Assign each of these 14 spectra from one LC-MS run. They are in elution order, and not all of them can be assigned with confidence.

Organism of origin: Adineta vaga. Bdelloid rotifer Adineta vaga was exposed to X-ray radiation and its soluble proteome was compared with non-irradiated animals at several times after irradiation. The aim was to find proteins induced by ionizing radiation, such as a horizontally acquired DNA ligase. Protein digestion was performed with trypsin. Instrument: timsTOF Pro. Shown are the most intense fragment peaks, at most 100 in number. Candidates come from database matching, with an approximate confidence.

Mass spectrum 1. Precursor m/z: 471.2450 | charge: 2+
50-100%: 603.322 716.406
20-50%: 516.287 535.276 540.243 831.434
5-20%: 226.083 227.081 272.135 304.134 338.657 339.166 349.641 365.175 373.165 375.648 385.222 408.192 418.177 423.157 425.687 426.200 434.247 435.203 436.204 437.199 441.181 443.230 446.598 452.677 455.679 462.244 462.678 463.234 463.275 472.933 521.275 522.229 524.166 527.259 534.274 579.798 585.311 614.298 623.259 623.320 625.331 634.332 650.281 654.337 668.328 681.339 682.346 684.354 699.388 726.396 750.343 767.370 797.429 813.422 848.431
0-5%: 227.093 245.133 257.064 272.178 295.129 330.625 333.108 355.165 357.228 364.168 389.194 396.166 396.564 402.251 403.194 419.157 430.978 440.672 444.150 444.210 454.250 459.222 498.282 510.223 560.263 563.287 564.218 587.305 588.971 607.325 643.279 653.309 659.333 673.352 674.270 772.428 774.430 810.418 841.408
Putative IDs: {"QD(-h2o)ISNLNR": 0.80}
Peak identities:
  716.406 y6
  603.322 y5
  540.243 b5
  516.287 y4
  226.083 b2
  767.370 b7
  462.244 p-H2O 2+
  426.200 b4
  272.135 y2-NH3
  813.422 y7
  408.192 b4-H2O
  585.311 y5-H2O
  339.166 b3
  750.343 b7-NH3
  522.229 b5-H2O
  385.222 y3-NH3
  402.251 y3
  498.282 y4-H2O

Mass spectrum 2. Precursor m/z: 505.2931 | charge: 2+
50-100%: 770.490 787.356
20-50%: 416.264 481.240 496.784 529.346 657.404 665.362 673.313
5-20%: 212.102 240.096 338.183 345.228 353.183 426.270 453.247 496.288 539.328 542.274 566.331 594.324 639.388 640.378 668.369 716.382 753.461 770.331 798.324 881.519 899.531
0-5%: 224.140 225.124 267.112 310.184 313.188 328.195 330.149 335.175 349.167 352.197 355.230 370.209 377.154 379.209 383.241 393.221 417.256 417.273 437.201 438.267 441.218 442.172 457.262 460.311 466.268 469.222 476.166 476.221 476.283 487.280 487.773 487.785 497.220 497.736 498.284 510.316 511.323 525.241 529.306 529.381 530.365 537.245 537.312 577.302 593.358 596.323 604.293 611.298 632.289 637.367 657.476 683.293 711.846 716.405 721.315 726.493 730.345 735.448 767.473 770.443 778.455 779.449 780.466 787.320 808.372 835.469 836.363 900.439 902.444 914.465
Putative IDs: {"QE(-h2o)LQLALGR": 0.75}
Peak identities:
  770.490 y7
  657.404 y6
  529.346 y5
  481.240 b4
  416.264 y4
  496.784 p-NH3 2+
  665.362 b6
  240.096 b2
  353.183 b3
  594.324 b5
  212.102 a2
  640.378 y6-NH3
  496.288 p-H2O 2+
  881.519 y8
  753.461 y7-NH3
  426.270 internal LQLA
  453.247 a4
  345.228 y3
  566.331 a5
  335.175 b3-H2O
  328.195 y3-NH3
  778.455 b7
  835.469 b8
  577.302 b5-NH3
  637.367 a6
  225.124 internal E(-h2o)L
  313.188 internal QLA
  466.268 internal E(-h2o)LQL

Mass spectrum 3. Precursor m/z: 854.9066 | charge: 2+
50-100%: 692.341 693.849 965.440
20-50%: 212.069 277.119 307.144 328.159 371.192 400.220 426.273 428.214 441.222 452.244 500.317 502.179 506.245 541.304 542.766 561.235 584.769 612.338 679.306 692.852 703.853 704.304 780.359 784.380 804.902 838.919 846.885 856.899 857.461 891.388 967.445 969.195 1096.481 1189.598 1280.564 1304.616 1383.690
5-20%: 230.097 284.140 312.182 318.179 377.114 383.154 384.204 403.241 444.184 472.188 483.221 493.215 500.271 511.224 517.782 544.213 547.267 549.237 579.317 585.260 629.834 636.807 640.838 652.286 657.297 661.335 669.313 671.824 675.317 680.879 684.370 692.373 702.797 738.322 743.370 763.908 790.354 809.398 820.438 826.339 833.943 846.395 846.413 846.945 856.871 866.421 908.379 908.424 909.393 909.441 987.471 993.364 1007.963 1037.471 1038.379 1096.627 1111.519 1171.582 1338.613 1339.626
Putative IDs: {"AADIGIAMGQTGTDVC(cam)K selected as M+1": 0.99}
Modified residues: carbamidomethylation on C16
Order not shown by the fragments: A1-I4, G12-V15, C16-K17
Peak identities:
  965.440 y9
  541.304 b6
  612.338 b7
  428.214 b5
  307.144 y2
  400.220 a5
  1096.481 y10
  371.192 b4
  780.359 y7
  891.388 y8-NH3
  679.306 y6
  908.424 y8
  743.370 b8
  483.221 y9 2+
  669.313 y13 2+

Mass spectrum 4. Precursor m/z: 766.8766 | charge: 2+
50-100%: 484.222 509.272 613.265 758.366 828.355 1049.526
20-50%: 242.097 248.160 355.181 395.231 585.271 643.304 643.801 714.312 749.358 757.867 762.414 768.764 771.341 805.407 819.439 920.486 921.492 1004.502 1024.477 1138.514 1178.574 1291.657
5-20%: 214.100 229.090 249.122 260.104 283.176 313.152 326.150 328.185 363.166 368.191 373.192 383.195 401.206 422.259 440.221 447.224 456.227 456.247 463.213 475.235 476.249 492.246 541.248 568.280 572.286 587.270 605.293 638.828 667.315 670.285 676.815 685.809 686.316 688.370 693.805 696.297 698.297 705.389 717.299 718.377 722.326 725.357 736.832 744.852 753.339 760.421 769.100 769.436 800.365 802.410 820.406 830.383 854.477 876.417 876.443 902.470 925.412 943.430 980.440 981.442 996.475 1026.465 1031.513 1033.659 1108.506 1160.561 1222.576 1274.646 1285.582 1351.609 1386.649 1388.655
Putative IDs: {"QMLE(-h2o)ETGGPVNFTK": 0.60}
Peak identities:
  758.366 p-NH3 2+
  828.355 b8
  613.265 b5
  484.222 b4
  1049.526 y10
  509.272 y4
  757.867 p-H2O 2+
  1138.514 b11
  819.439 y8
  242.097 b2-H2O
  1024.477 b10
  714.312 b6
  355.181 b3-H2O
  395.231 y3
  921.492 y9 isotope
  762.414 y7
  248.160 y2
  920.486 y9
  771.341 b7
  585.271 a5
  705.389 y6
  1031.513 y10-H2O
  1160.561 y11
  686.316 a6
  456.227 a4
  902.470 y9-H2O
  802.410 y8-NH3
  925.412 b9
  1285.582 b12
  363.166 internal NFT
  260.104 b2
  696.297 b6-H2O
  688.370 y6-NH3
  249.122 internal FT
  800.365 a8
  373.192 b3
  368.191 internal GPVN
  1386.649 b13
  492.246 y4-NH3
  313.152 internal TGGP

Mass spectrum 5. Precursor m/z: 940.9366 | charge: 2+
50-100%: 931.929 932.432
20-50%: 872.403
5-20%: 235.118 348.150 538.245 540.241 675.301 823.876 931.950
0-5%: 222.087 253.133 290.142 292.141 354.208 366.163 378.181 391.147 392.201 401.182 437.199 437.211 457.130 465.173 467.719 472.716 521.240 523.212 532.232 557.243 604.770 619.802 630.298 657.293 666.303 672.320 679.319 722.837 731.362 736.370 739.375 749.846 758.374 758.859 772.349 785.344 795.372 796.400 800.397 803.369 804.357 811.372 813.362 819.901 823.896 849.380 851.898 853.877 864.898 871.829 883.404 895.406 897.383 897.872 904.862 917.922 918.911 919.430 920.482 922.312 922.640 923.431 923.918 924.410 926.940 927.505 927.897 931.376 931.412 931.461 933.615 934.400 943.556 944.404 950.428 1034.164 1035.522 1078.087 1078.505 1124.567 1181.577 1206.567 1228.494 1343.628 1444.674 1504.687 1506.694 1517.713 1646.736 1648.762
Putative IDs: {"HPMATHQFMFLYSDR": 0.99}
Modified residues: none
Error: +4.7 ppm
Order not shown by the fragments: F10-L11
Peak identities:
  932.432 p-NH3 2+
  931.929 p-H2O 2+
  872.403 y14 2+
  348.150 b3-H2O
  823.876 y13 2+
  675.301 b6
  235.118 b2
  538.245 b5
  540.241 y4
  1206.567 y9
  666.303 internal PMATHQ
  672.320 y10 2+
  785.344 b7-H2O
  366.163 b3
  803.369 b7
  1078.505 y8
  1646.736 y13
  523.212 y4-NH3
  392.201 internal MFL
  800.397 y6
  401.182 internal PMAT
  437.199 b4
  1504.687 b12
  657.293 b6-H2O
  950.428 b8
  1343.628 y10
  853.877 b14 2+
  290.142 y2
  532.232 b9-H2O 2+
  1444.674 y11
  722.837 y11 2+
  749.846 y12-NH3 2+

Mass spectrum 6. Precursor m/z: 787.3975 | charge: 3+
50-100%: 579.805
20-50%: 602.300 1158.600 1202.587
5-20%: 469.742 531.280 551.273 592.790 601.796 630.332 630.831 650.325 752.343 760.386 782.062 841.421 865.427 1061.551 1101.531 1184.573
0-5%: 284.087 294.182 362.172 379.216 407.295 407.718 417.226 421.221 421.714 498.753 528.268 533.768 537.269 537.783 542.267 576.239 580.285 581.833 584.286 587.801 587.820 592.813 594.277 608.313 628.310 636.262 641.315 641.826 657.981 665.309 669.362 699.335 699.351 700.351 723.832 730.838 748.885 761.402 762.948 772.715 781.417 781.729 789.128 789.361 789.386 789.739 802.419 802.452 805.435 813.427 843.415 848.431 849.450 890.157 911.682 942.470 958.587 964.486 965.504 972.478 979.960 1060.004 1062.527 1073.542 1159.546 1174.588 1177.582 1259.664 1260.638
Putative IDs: {"LDHGQH(cam)IVSGTPGRVTDMINR": 0.15, "LDH(cam)GQHIVSGTPGRVTDMINR": 0.15, "(cam)-LDHGQHIVSGTPGRVTDMINR": 0.05}
The doubt is over which residue is modified.
Peak identities (first sequence):
  579.805 y10 2+
  1158.600 y10
  1202.587 b11
  601.796 b11 2+
  1061.551 y9
  551.273 b10 2+
  592.790 b11-H2O 2+
  531.280 y9 2+
  782.062 p-NH3 3+ isotope
  1101.531 b10
  650.325 b12 2+
  1184.573 b11-H2O
  630.332 y11 2+
  641.315 b12-H2O 2+
  781.729 p-NH3 3+
  1259.664 y11
  1073.542 a10
  542.267 b10-H2O 2+
  848.431 y7
  1174.588 a11
  979.960 b18 2+

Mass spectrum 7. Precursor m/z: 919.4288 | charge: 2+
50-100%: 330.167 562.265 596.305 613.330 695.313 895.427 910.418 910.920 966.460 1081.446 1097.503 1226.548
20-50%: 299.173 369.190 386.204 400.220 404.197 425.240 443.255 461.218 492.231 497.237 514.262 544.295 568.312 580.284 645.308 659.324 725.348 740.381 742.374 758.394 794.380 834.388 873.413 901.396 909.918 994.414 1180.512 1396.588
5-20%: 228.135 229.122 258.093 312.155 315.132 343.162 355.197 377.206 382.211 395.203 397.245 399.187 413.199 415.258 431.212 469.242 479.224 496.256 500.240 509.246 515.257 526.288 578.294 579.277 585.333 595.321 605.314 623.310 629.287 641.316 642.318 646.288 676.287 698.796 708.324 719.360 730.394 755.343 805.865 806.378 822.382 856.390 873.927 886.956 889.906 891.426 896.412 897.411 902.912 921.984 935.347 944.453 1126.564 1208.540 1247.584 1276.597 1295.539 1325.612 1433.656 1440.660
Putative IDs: no peptide assigned

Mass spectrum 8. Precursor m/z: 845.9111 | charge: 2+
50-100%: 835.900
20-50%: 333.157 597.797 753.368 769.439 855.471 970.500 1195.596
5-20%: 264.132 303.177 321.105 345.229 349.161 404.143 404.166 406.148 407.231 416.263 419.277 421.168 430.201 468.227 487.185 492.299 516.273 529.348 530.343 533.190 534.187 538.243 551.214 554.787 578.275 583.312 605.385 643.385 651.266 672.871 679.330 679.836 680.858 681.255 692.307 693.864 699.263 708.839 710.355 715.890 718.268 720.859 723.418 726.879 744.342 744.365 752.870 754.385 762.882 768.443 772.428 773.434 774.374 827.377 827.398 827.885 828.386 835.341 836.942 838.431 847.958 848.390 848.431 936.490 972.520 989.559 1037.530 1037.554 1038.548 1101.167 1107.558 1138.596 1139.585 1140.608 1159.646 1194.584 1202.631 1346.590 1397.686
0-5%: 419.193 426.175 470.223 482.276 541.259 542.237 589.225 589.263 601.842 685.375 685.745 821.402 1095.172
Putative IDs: {"GQFYSHDSYLFVAR selected as M+1": 0.99}
Modified residues: none
Order not shown by the fragments: G1-Q2, V12-R14
Peak identities:
  970.500 y8
  597.797 y10 2+
  855.471 y7
  333.157 b3
  1195.596 y10 isotope
  753.368 y12 2+ isotope
  1107.558 y9
  679.836 y11 2+ isotope
  768.443 y6
  492.299 y4
  605.385 y5
  1194.584 y10
  679.330 y11 2+
  345.229 y3
  752.870 y12 2+
  838.431 y7-NH3
  744.342 y12-NH3 2+
  835.341 b7

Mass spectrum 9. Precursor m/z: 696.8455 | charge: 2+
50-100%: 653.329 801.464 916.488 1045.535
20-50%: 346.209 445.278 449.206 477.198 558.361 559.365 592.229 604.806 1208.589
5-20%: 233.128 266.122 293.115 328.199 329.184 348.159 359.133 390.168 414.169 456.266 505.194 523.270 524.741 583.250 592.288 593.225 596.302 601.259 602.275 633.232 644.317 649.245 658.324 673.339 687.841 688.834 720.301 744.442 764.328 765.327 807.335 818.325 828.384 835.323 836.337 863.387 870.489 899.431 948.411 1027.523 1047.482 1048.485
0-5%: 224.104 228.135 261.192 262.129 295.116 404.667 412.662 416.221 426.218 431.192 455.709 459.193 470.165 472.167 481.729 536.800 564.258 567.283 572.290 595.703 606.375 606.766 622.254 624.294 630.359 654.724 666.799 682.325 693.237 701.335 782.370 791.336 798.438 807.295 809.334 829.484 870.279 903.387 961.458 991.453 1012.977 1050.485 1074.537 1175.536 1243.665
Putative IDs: {"SPYEN(deam)GWLVQAK": 0.99}
Modified residues: deamidation on N5
Error: +3.1 ppm
Order not shown by the fragments: A11-K12
Peak identities:
  916.488 y8
  1045.535 y9
  653.329 y11 2+
  801.464 y7
  1208.589 y10
  477.198 b4
  445.278 y4
  346.209 y3
  592.229 b5
  449.206 a4
  604.806 y10 2+
  558.361 y5
  390.168 internal PYE
  328.199 y3-H2O
  348.159 b3
  649.245 b6
  835.323 b7
  687.841 p-H2O 2+
  1027.523 y9-H2O
  744.442 y6
  807.335 a7
  948.411 b8
  359.133 internal N(deam)GW
  1047.482 b9
  644.317 y11-H2O 2+
  505.194 internal PYEN(deam)
  329.184 y3-NH3
  293.115 internal YE
  523.270 y9 2+
  1175.536 b10
  459.193 b4-H2O
  228.135 internal VQ

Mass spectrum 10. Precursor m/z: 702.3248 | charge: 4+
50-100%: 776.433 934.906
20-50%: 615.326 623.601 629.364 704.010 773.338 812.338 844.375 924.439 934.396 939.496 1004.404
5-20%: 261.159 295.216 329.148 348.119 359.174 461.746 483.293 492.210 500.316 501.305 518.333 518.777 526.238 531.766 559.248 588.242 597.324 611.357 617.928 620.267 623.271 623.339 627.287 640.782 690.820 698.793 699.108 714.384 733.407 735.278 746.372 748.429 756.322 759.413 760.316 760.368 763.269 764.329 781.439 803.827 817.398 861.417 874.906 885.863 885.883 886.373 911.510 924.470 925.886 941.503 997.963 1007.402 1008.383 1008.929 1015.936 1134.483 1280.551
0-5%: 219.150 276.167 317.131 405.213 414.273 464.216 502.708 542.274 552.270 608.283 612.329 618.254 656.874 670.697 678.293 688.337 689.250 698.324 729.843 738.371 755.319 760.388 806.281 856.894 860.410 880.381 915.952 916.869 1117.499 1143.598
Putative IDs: {"KAITSQFYPFNNDYLC(cam)AAC(cam)HETR": 0.99}
Modified residues: carbamidomethylation on C16 and carbamidomethylation on C19
Error: +2.2 ppm
Order not shown by the fragments: K1-T4, N12-D13, A18-C19, T22-R23
Peak identities:
  776.433 b7
  629.364 b6
  1004.404 y8
  844.375 y7
  934.396 y15 2+
  623.601 y15 3+ isotope
  939.496 b8
  773.338 y6
  812.338 y13 2+
  623.271 y15 3+
  925.886 y15-NH3 2+
  588.242 internal PFNND
  359.174 internal PFN
  759.413 b7-NH3
  640.782 y10 2+
  1007.402 y16-NH3 2+
  501.305 b5
  1015.936 y16 2+
  483.293 b5-H2O
  611.357 b6-H2O
  885.863 y14 2+
  559.248 y9 2+
  1280.551 y10
  756.322 y6-NH3
  518.777 b9 2+
  803.827 y13-NH3 2+
  295.216 b3-H2O
  461.746 b8-NH3 2+
  755.319 y12 2+
  1117.499 y9
  612.329 b6-NH3
  414.273 b4
  542.274 y4
  502.708 y8 2+
  464.216 internal TSQF
  276.167 y2
  405.213 y3

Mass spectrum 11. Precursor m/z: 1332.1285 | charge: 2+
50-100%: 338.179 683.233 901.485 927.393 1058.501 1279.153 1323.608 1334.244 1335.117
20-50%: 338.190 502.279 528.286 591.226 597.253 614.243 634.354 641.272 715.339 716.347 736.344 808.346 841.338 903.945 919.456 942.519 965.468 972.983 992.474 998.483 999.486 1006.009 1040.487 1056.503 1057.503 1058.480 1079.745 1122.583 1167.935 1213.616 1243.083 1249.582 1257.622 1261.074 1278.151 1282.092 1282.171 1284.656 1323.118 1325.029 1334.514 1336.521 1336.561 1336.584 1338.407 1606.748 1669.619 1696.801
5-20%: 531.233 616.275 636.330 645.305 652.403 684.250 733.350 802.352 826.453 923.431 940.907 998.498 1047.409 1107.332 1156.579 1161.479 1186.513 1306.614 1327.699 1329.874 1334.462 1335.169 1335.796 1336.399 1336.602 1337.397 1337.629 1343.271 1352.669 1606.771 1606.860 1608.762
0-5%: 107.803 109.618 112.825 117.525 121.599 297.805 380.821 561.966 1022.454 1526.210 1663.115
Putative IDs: no confident match

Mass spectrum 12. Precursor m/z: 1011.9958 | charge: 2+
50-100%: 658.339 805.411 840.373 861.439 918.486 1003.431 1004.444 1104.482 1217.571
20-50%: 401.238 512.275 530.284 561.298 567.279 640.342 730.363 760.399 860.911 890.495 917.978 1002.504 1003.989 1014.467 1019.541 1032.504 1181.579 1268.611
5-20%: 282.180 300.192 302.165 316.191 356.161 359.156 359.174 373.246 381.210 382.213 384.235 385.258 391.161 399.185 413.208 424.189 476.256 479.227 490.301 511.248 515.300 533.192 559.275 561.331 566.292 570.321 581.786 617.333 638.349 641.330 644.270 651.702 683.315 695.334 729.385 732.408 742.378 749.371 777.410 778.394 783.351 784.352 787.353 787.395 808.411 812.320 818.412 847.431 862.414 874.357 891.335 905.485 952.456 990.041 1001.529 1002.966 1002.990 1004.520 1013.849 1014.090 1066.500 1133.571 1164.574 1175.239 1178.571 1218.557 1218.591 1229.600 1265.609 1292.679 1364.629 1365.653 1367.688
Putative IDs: {"TSIVEQFITYGTDGESFK selected as M+1": 0.99}
Modified residues: none
Order not shown by the fragments: T1-I3, T12-D13, G14-E15, S16-K18
Peak identities:
  840.373 y8
  1104.482 y10
  805.411 b7
  918.486 b8
  1217.571 y11
  1003.431 y9
  658.339 b6
  401.238 b4
  530.284 b5
  1002.504 b9-NH3
  890.495 a8
  567.279 y5
  512.275 b5-H2O
  640.342 b6-H2O
  860.911 y15 2+
  1019.541 b9
  302.165 b3
  787.395 b7-H2O
  784.352 y7 isotope
  373.246 a4
  1001.529 b9-H2O
  1164.574 b10-H2O
  1364.629 y12
  952.456 y17-NH3 2+
  381.210 y3
  783.351 y7
  777.410 a7
  300.192 internal SIV
  1002.966 p-NH3 2+
  282.180 internal SIV-H2O

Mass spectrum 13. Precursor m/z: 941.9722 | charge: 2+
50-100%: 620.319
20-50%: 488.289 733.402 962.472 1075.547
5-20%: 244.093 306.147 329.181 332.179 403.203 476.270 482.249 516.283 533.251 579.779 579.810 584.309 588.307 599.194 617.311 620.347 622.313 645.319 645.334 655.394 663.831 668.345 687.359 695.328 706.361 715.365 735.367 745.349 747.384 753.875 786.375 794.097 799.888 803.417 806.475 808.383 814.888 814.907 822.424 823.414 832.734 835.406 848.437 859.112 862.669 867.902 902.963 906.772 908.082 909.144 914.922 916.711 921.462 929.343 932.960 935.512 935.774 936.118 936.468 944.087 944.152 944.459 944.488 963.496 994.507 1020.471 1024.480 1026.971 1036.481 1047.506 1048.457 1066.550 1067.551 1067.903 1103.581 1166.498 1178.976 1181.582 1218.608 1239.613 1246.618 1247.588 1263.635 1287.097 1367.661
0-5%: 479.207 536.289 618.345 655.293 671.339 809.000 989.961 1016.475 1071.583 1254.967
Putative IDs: {"GPTFIEYLD(cam)GLPSFNR": 0.40}
Peak identities:
  620.319 y5
  733.402 y6
  488.289 a5
  962.472 y8
  1075.547 y9
  808.383 b7
  932.960 p-H2O 2+
  516.283 b5
  1263.635 b11
  1367.661 y11
  921.462 b8
  944.459 y8-H2O
  588.307 internal PTFIE
  403.203 b4
  645.319 b6

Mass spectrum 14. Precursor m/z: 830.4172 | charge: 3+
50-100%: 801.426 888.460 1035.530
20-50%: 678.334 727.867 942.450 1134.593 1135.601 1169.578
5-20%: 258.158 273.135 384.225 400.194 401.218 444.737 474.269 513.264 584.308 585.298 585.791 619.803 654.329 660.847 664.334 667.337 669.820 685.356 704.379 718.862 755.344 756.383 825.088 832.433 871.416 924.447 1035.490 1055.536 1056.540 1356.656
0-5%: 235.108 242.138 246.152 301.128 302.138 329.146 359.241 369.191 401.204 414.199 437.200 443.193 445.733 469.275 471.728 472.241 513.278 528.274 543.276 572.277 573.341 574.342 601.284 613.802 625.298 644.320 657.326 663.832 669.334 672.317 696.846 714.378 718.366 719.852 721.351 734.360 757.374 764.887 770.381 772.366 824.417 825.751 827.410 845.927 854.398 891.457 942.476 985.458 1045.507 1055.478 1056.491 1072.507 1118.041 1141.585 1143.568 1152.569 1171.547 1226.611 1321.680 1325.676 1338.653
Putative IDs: no peptide assigned